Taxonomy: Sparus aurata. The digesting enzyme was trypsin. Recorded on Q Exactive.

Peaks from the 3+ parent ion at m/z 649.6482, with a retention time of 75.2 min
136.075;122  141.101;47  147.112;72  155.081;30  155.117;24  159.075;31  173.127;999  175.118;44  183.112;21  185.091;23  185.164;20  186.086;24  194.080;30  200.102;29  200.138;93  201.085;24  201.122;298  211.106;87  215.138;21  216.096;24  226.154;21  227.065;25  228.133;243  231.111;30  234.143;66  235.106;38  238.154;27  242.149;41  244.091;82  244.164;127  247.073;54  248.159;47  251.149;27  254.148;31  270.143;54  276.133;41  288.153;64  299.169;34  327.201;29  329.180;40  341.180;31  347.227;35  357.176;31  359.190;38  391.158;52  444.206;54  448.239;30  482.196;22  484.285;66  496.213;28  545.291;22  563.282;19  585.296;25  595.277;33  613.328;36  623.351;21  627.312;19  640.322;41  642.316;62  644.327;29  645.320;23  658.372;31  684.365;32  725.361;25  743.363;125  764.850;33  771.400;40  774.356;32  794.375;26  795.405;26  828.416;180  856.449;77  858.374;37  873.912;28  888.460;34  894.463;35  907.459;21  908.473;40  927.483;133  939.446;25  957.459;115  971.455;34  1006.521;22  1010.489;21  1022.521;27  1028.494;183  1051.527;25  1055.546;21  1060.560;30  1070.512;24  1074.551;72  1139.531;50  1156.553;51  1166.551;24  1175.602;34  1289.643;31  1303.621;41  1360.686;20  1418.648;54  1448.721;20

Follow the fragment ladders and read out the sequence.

Precursor neutral mass is 1945.923 Da (m/z 649.6482, charge state 3+).

y ladder from the C-terminus, baseline water + proton = 19.018:
y1 147.112: +128.094 = K
y2 234.143: +87.031 = S
y3 347.227: +113.084 = L/I
y4 484.285: +137.058 = H
y5 613.328: +129.043 = E
y6 684.365: +71.037 = A
y7 771.400: +87.035 = S
y8 828.416: +57.016 = G
y9 957.459: +129.043 = E
y10 1028.494: +71.035 = A
y11 1156.553: +128.059 = Q
y12 1303.621: +147.068 = F
y13 1418.648: +115.027 = D
Last y ion to MH+: 528.28 = residues left unassigned

b series, N-terminal end first, starting from the mass of a proton (1.007):
b2 201.122: +200.115 = perhaps L/I + S, or T + V (order unknown)
b3 288.153: +87.031 = S
b(n) 644.327: +356.174 = residues left unassigned

Across the two ladders, b 288.153 to the complement of y 1418.648: 241.14 = perhaps L/I + Q (order unknown)

These singly charged ions give only part of the sequence: [gap 200.115]S[gap 241.14]DFQAEGSAEHLSK. L is written for L/I.

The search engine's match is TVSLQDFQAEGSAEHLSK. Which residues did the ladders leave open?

200.115: TV, 200.116 by calculation
241.14: LQ, 241.143 by calculation
The peptide's calculated mass is 1945.938 Da.

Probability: 90%
Peak annotations:
- y1, 147.112
- internal SA, 159.075
- a2, 173.127
- b2-H2O, 183.112
- internal QA, 200.102
- internal AE, 201.085
- b2, 201.122
- internal GSA, 216.096
- y2, 234.143
- internal LQ, 242.149
- internal QD, 244.091
- internal HL, 251.149
- b3-H2O, 270.143
- internal FQ, 276.133
- b3, 288.153
- internal SLQ, 329.180
- y3, 347.227
- internal LQD, 357.176
- internal QDF, 391.158
- internal SLQD, 444.206
- y4, 484.285
- y5, 613.328
- b6, 644.327
- y6, 684.365
- y14-H2O(2+), 764.850
- y7, 771.400
- b7-NH3, 774.356
- y8, 828.416
- y16(2+), 873.912
- y9-H2O, 939.446
- y9, 957.459
- y10-H2O, 1010.489
- y10, 1028.494
- y11-NH3, 1139.531
- y11, 1156.553
- y12, 1303.621
- y13, 1418.648
Likely co-fragmented peptide: VQASLSANTFAITGHAETK [z=3] - b2 228.133, y2 248.159, b3 299.169, y4 448.239, y5 585.296, y6 642.316, y7 743.363, y8 856.449, y9 927.483, y10 1074.551, y11 1175.602, y12 1289.643, y13 1360.686